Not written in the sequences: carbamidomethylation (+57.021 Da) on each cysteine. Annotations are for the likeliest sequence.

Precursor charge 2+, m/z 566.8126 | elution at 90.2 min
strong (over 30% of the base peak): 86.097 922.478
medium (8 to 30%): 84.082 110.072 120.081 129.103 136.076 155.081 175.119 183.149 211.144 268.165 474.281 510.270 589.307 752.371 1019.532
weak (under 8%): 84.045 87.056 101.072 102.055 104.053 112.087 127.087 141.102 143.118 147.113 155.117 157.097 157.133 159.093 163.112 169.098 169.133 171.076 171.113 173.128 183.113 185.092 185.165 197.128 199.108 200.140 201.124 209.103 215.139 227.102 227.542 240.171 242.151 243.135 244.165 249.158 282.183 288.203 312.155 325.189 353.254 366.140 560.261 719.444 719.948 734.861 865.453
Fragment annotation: 86.097 -> immonium L/I, 112.087 -> immonium R-NH3, 127.087 -> int PG-CO, 136.076 -> immonium Y, 143.118 -> int GL-CO, 155.081 -> int PG, 159.093 -> immonium W, 171.113 -> int GL, 175.119 -> y1, 183.149 -> a2, 211.144 -> b2, 240.171 -> a3, 268.165 -> b3, 288.203 -> y2, 474.281 -> y3, 510.270 -> y8²⁺, 589.307 -> y4, 752.371 -> y5, 865.453 -> y6, 922.478 -> y7, 1019.532 -> y8
Candidate: LPGLYDWLR
Confidence: 99%
Formula: C55H81N13O13
Monoisotopic mass: 1131.6077 Da
Precursor error: +2.6 ppm
Bonds covered: 8 of 8
Residues the ladder does not order: none

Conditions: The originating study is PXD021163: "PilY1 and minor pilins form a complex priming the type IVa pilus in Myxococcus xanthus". Sample from Myxococcus xanthus DK 1622. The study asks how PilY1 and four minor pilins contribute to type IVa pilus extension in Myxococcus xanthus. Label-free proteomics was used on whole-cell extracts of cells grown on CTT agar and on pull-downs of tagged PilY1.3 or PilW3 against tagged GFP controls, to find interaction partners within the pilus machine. Conditions of this sample: strain: DK1622 derivative. The proteins underwent trypsin digestion. Instrument used: Q Exactive.